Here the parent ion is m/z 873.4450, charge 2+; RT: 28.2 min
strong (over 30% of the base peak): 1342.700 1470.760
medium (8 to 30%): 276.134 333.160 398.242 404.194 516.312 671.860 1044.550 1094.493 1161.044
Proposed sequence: FQGAPSNDLSNVDILR, probable, 90%
Mass error: +0.6 ppm
Backbone bonds with an ion: 5 of 15
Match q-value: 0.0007
Observed mass: 1744.875 Da
Explained peaks: 1342.700 y_12; 1470.760 y_14; 671.860 y_12++; 1044.550 y_9; 276.134 b_2; 333.160 b_3; 404.194 b_4; 516.312 y_4

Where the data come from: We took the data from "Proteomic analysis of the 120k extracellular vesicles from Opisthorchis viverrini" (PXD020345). The sample was sourced from Opisthorchis viverrini. The peptides result from digestion with trypsin. For these measurements the instrument was TripleTOF 6600.